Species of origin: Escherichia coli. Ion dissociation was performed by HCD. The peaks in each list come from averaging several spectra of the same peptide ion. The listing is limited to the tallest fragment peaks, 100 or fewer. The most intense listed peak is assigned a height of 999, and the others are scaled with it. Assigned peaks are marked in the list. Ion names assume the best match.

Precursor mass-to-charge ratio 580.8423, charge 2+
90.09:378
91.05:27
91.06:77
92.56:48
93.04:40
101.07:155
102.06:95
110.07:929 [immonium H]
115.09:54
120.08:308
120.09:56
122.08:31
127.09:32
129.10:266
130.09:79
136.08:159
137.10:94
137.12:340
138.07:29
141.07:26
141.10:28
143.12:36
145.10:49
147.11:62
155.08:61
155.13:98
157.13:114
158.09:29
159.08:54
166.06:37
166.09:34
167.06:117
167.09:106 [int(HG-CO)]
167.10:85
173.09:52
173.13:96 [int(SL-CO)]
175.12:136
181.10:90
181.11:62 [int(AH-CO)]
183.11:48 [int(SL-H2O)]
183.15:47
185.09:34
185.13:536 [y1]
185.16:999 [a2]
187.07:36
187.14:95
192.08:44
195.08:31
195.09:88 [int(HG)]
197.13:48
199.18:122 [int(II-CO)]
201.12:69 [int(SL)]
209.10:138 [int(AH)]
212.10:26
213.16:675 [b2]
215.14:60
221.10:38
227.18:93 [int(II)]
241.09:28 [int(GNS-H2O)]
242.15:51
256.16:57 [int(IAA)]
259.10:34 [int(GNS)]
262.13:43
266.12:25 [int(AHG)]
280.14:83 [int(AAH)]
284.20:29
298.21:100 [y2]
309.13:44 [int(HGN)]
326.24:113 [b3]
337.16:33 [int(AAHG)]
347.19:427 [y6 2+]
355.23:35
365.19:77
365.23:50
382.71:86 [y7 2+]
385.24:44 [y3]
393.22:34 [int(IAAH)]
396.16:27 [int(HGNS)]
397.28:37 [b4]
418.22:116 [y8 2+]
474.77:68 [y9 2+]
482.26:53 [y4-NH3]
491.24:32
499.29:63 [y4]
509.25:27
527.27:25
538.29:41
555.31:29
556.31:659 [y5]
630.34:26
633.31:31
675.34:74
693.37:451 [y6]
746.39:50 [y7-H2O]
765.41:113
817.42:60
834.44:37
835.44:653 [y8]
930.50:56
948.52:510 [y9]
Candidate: VIIAAHGNSLR[Label:13C(6)15N(4)] [almost certain]
Modified residues: a heavy SILAC label on R11
Calculated mass: 1159.6701 Da
Bonds covered: 9 of 10
Organism: Escherichia coli